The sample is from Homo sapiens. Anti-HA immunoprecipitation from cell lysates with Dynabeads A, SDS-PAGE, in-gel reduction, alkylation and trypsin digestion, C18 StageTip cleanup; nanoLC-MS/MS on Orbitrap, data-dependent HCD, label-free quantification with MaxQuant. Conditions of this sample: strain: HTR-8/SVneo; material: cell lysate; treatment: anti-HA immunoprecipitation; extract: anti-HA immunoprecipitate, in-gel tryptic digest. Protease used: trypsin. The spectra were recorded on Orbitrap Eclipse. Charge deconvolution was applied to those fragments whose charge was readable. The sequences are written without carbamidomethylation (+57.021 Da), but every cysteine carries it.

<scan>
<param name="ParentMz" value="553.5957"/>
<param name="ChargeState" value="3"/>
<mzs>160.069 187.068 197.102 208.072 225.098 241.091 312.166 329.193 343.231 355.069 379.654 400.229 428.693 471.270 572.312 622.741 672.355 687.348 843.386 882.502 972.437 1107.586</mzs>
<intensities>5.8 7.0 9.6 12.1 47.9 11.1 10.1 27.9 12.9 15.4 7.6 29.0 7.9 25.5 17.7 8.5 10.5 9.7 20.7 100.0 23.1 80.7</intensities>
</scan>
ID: GEIRGDTGGEDTAAPGR (0.90)
Modified residues: none
Calculated monoisotopic mass: 1657.7656 Da
Error: -0.2 ppm
Intensity explained: 36%
Cleavages seen: 7 of 16
From protein: dCTP pyrophosphatase 1 (DCTPP1, Q9H773)
Taxon: Homo sapiens
Precursor neutral mass: 1657.765 Da
Peptide ends: one end was not made by the enzyme
Residues whose order the peaks leave open: G1-E2, I3-G9, P15-R17
Annotation:
ion	m/z
y3	329.193
y4	400.229
y5	471.270
y6	572.312
y7	687.348
b2	187.068
b9	843.386
b10	972.437
y3-NH3	312.166
y9-NH3++	428.693